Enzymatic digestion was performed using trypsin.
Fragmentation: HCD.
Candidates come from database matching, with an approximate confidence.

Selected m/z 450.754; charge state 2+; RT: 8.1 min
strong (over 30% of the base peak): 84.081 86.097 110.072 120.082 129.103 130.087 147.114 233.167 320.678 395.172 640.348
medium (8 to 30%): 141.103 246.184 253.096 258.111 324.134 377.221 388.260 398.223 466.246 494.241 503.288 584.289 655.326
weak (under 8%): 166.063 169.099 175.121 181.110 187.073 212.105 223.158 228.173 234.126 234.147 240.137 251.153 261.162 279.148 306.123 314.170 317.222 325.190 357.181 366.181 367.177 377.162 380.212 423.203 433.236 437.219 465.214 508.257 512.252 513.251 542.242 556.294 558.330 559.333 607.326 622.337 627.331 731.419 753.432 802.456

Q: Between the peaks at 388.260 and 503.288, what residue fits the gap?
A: Observed difference: 115.028. Matching residue: aspartate (D). Residue mass: 115.027.

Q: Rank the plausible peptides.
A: FIHDAAVK - near certain

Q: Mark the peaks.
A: Imm-K-17 (84.081), Imm-L/I (86.097), Imm-H (110.072), Imm-F (120.082), y1-18 (129.103), y1-17 (130.087), y1 (147.114), internal DA (187.073), internal IH-28 (223.158), y2-18 (228.173), a2 (233.167), y2 (246.184), internal IH (251.153), internal HD (253.096), internal DAA (258.111), b2 (261.162), y3 (317.222), y6^2 (320.678), internal HDA (324.134), internal DAAV (357.181), internal IHD (366.181), y7^2 (377.221), b3-18 (380.212), y4 (388.260), internal HDAA (395.172), b3 (398.223), internal IHDA (437.219), y5 (503.288), b4 (513.251), a5 (556.294), b5 (584.289), y6-18 (622.337), a6 (627.331), y6 (640.348), b6 (655.326), y7 (753.432)

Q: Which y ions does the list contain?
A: y1, y2, y3, y4, y5, y6 and y7.

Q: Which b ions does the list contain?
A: b2, b3, b4, b5 and b6.

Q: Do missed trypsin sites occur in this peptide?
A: None were missed.

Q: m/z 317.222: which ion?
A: m/z 317.222 is assigned as y3, that is, the last 3 residues (AVK), charge 1+.